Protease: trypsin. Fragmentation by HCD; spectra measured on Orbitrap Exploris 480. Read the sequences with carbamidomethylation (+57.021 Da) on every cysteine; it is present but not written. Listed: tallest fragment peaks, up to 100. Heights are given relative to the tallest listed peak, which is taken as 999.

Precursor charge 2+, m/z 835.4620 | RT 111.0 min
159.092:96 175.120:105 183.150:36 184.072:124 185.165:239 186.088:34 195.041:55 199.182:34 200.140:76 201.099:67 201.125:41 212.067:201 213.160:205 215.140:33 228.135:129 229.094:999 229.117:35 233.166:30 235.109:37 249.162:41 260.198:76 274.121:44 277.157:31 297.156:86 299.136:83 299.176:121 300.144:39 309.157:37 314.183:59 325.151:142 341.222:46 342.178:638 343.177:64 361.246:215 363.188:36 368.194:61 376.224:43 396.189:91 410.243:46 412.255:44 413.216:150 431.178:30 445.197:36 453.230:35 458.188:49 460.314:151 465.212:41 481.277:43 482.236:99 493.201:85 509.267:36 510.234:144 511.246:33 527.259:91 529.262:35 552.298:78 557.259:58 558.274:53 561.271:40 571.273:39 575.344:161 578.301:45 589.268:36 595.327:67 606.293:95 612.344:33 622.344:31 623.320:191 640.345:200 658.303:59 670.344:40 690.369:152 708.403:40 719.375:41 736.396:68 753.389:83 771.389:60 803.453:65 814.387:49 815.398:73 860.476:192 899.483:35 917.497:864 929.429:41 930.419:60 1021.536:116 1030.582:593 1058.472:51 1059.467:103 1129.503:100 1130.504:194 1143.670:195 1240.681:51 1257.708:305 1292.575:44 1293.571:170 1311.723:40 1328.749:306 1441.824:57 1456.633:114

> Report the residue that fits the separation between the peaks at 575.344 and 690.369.
The gap amounts to 115.025; the matching residue is aspartate (D) at residue mass 115.027.

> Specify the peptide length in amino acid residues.
Length: 16 residues.

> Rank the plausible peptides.
NNLANLLGGIDDVTLK
Chance of being right: 99%
Runners-up: n/a

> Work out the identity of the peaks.
internal AN at 186.088, internal NL-CO at 200.140, a2 at 201.099, internal VT at 201.125, b2-NH3 at 212.067, internal TL at 215.140, internal NL at 228.135, b2 at 229.094, internal ID at 229.117, y2 at 260.198, a3 at 314.183, b3-NH3 at 325.151, internal NLL at 341.222, b3 at 342.178, y3 at 361.246, b4-NH3 at 396.189, internal LANL at 412.255, b4 at 413.216, internal DDVT at 431.178, y4 at 460.314, b5-NH3 at 510.234, b5 at 527.259, y5 at 575.344, a6 at 612.344, b6-NH3 at 623.320, b6 at 640.345, y6 at 690.369, b7-NH3 at 736.396, y7 at 803.453, y8 at 860.476, y9-H2O at 899.483, y9 at 917.497, y10 at 1030.582, y11 at 1143.670, y12-NH3 at 1240.681, y12 at 1257.708, y13-NH3 at 1311.723, y13 at 1328.749, y14 at 1441.824

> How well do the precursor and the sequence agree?
The calculated m/z equals 835.4596; accordingly, the error equals +2.9 ppm.

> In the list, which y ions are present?
y2, y3, y4, y5, y6, y7, y8, y9, y10, y11, y12, y13 and y14.